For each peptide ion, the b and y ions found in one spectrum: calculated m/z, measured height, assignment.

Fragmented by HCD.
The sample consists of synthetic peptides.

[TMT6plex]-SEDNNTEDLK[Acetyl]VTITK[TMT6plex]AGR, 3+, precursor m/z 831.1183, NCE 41
175.119[59] (y(1))
232.140[14] (y(2))
303.178[24] (y(3))
317.202[52] (b(1))
446.245[41] (b(2))
488.311[10] (y(7)^2+)
561.272[100] (b(3))
622.898[13] (y(9)^2+)
660.435[21] (y(4))
675.315[60] (b(4))
679.440[21] (y(10)^2+)
761.483[33] (y(5))
789.358[50] (b(5))
801.475[18] (y(12)^2+)
874.567[29] (y(6))
890.405[12] (b(6))
975.615[81] (y(7))
1019.448[12] (b(7))
1074.683[51] (y(8))
1134.475[90] (b(8))
1244.789[27] (y(9))
1247.559[18] (b(9))
1357.873[15] (y(10))

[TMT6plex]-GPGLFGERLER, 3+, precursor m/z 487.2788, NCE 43
175.119[100] (y(1))
287.192[39] (b(1))
304.162[12] (y(2))
351.698[2] (y(5)^2+)
380.209[5] (y(6)^2+)
384.244[4] (b(2))
417.246[20] (y(3))
441.266[92] (b(3))
453.743[5] (y(7)^2+)
510.285[2] (y(8)^2+)
522.295[7] (b(8)^2+)
538.796[4] (y(9)^2+)
554.350[40] (b(4))
573.347[2] (y(4))
587.322[13] (y(10)^2+)
643.359[6] (b(10)^2+)
701.418[3] (b(5))
758.440[3] (b(6))
759.411[2] (y(6))
887.482[2] (b(7))
906.479[2] (y(7))

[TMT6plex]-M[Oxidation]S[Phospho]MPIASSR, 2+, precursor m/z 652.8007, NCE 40
175.119[100] (y(1))
262.151[19] (y(2))
349.183[19] (y(3))
377.206[15] (b(1))
420.220[23] (y(4))
533.304[4] (y(5))
630.357[92] (y(6))
761.397[66] (y(7))

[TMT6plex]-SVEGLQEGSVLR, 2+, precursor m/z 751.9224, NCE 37
175.119[100] (y(1))
288.203[13] (y(2))
317.202[70] (b(1))
387.271[9] (y(3))
416.271[37] (b(2))
474.303[5] (y(4))
531.325[82] (y(5))
545.313[56] (b(3))
602.335[61] (b(4))
660.367[15] (y(6))
715.419[74] (b(5))
788.426[19] (y(7))
843.477[53] (b(6))
901.510[10] (y(8))
958.532[80] (y(9))
972.520[36] (b(7))
1029.541[17] (b(8))
1087.574[50] (y(10))
1116.573[42] (b(9))
1186.643[40] (y(11))
1215.642[18] (b(10))

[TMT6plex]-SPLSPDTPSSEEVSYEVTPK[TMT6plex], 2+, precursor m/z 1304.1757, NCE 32
317.202[24] (b(1))
376.276[7] (y(1))
473.328[100] (y(2))
527.339[24] (b(3))
574.376[29] (y(3))
614.371[43] (b(4))
673.445[14] (y(4))
802.487[8] (y(5))
826.451[50] (b(6))
927.498[27] (b(7))
965.551[5] (y(6))
1052.583[12] (y(7))
1146.078[13] (y(19)^2+)
1151.651[5] (y(8))
1280.694[4] (y(9))
1496.768[3] (y(11))
1680.853[4] (y(13))
1781.901[3] (y(14))
1993.980[3] (y(16))

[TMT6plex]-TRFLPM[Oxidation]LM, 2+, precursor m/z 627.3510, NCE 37
150.058[40] (y(1))
263.142[42] (y(2))
331.218[5] (b(1))
374.239[38] (b(4)^2+)
422.766[75] (b(5)^2+)
487.319[24] (b(2))
496.283[100] (b(6)^2+)
507.231[20] (y(4))
552.826[22] (b(7)^2+)
634.387[22] (b(3))
747.471[53] (b(4))
844.524[9] (b(5))
991.560[24] (b(6))

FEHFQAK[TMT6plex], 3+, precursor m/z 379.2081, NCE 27
207.592[2] (b(3)^2+)
224.160[4] (y(2)^2+)
277.118[2] (b(2))
281.126[1] (b(4)^2+)
345.156[7] (b(5)^2+)
361.724[1] (y(4)^2+)
376.276[100] (y(1))
414.177[52] (b(3))
430.253[15] (y(5)^2+)
447.313[98] (y(2))
494.774[17] (y(6)^2+)
561.246[8] (b(4))
575.371[19] (y(3))
689.304[6] (b(5))
722.440[21] (y(4))

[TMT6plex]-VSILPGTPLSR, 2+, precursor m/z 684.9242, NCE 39
175.119[39] (y(1))
262.151[8] (y(2))
329.239[58] (b(1))
416.271[58] (b(2))
472.288[20] (y(4))
529.355[67] (b(3))
573.336[2] (y(5))
630.357[6] (y(6))
642.439[100] (b(4))
727.410[76] (y(7))
796.513[13] (b(6))
840.494[30] (y(8))
897.561[24] (b(7))
953.578[13] (y(9))
1040.610[61] (y(10))

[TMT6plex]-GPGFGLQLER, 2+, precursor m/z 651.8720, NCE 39
175.119[100] (y(1))
287.192[43] (b(1))
304.162[13] (y(2))
417.246[9] (y(3))
441.266[9] (b(3))
545.304[4] (y(4))
645.356[57] (b(5))
658.388[4] (y(5))
715.410[13] (y(6))
758.440[35] (b(6))
862.478[9] (y(7))
886.498[48] (b(7))
919.500[4] (y(8))
999.582[13] (b(8))
1016.552[39] (y(9))
1128.625[22] (b(9))

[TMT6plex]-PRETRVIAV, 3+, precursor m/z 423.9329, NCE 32
118.086[100] (y(1))
189.123[81] (y(2))
306.687[42] (b(3)^2+)
435.261[23] (b(5)^2+)
484.796[16] (b(6)^2+)
541.338[32] (b(7)^2+)
576.856[26] (b(8)^2+)
658.425[29] (y(6))